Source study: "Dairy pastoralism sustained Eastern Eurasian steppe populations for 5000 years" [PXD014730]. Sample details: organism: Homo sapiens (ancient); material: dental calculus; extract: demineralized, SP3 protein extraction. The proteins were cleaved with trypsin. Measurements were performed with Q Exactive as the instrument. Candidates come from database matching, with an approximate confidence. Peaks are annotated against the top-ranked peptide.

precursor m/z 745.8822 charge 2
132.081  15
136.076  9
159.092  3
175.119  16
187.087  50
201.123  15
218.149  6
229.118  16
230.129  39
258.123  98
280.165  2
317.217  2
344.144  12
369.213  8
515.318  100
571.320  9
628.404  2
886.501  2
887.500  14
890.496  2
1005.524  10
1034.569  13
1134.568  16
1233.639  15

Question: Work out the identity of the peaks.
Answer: 218.149 y2 +AK, 317.217 y3 +V, 515.318 y5 +PT, 628.404 y6 +I, 890.496 y8 +DF, 1005.524 y9 +D, 1134.568 y10 +E, 1233.639 y11 +V, 258.123 b2 +AW, 201.123 y2-NH3, 230.129 a2, 229.118 int(VE), 344.144 int(VED), 369.213 int(PTVA), 159.092 imm W

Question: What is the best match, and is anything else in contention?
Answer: AWVEDDFIPTVAK
Est. probability: 99%
Other contenders: none found

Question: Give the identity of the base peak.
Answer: m/z 515.318 is identified as y5, representing the last 5 residues (PTVAK), charge 1+.

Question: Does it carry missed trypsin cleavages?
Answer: No site was missed.

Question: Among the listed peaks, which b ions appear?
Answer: b2.